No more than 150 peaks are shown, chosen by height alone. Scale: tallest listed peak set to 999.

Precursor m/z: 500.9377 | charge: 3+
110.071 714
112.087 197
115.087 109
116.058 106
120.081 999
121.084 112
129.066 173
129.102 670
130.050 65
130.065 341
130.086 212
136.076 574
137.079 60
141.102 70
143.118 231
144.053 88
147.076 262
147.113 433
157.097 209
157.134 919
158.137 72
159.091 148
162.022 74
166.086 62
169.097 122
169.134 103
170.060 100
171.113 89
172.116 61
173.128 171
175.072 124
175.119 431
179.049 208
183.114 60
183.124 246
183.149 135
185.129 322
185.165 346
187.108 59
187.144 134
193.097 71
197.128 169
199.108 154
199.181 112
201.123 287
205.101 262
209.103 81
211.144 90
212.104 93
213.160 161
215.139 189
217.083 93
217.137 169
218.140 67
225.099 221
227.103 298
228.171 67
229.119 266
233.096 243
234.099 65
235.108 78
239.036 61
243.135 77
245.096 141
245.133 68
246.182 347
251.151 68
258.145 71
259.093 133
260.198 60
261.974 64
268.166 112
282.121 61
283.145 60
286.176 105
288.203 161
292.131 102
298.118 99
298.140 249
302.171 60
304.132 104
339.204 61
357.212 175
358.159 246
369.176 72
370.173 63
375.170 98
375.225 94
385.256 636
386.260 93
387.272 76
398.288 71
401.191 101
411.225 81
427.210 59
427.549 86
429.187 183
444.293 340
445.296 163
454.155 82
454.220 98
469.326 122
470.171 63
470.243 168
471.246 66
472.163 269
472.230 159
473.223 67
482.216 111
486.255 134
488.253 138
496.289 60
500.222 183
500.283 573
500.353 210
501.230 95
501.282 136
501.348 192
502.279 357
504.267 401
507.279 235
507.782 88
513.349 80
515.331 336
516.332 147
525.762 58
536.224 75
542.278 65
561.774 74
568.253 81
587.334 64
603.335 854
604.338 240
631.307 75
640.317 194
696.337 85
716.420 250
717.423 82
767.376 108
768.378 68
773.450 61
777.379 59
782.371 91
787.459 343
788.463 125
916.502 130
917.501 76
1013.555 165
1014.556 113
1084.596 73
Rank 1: ALTMAPEAIVEEVK
Reliability: secure, 99%
Other candidates: none
Modifications: none; Formula: C66H113N15O22S; Calculated mass: 1499.7905 Da; Explained intensity: 32%; Observed mass: 1499.791 Da
Peak identities: y_1 147.113, y_2 246.182, y_3 375.225, y_4 504.267, y_5 603.335, y_5^2 302.171, y_6 716.420, y_7 787.459, y_8 916.502, y_9 1013.555, y_9^2 507.279, y_10 1084.596, b_2 185.129, b_3 286.176, b_5 488.253, y_1-H2O 129.102, y_1-NH3 130.086, y_2-H2O 228.171, y_3-H2O 357.212, y_4-H2O 486.255, b_3-H2O 268.166, b_5-H2O 470.243, b_7-H2O 696.337, b_8-H2O 767.376, a_2 157.134, APE internal 298.140, TMA internal 304.132, VEE internal 358.159, APEA internal 369.176, PEAI internal 411.225, IVEE internal 471.246, a_2+i 158.137, y_9^2+i 507.782, y_5+i 604.338, y_6+i 717.423, b_8-H2O+i 768.378, y_7+i 788.463, y_8+i 917.501, y_9+i 1014.556

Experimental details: Peptides were generated by digestion with trypsin. MS2 spectra: HCD, acquired on Orbitrap Exploris 480.